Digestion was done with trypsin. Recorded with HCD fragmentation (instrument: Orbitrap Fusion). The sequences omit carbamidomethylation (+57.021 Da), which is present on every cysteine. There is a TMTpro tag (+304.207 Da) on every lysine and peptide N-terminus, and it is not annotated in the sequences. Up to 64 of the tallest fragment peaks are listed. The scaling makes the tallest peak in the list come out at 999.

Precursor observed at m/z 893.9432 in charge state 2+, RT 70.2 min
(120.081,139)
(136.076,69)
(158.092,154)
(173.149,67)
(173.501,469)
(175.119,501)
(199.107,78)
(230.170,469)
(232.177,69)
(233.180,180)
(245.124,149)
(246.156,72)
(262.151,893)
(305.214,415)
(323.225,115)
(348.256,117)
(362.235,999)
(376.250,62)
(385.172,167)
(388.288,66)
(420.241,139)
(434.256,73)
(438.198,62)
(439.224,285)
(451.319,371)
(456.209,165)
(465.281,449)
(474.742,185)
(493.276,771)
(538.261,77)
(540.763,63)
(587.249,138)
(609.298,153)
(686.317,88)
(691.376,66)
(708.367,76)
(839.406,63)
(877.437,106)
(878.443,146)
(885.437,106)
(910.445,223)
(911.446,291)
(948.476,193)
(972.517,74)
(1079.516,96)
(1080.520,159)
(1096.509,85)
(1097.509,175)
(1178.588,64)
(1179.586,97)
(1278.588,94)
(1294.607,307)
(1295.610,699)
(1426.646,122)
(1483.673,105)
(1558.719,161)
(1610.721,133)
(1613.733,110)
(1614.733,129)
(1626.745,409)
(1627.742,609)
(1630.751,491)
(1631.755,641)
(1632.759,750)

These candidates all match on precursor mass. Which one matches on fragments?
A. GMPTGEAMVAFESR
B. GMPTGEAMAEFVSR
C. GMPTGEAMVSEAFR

Option: A; peptide: GMPTGEAMVAFESR. Looking at matched b and y ions, we get 16 for A, 14 for B and 14 for C.

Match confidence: near certain, 99%
Fragment annotation: 120.081 (immonium F) | 158.092 (y(1)-NH3) | 175.119 (y(1)) | 245.124 (y(2)-NH3) | 262.151 (y(2)) | 305.214 (cleaved tag) | 362.235 (b(1)) | 385.172 (internal PTGE) | 456.209 (internal PTGEA) | 465.281 (a(2)) | 493.276 (b(2)) | 538.261 (y(4)) | 587.249 (internal PTGEAM) | 609.298 (y(5)) | 691.376 (b(4)) | 708.367 (y(6)) | 839.406 (y(7)) | 877.437 (b(6)) | 885.437 (prec-NH3^2) | 910.445 (y(8)) | 948.476 (b(7)) | 1079.516 (b(8)) | 1096.509 (y(10)) | 1178.588 (b(9)) | 1294.607 (y(12))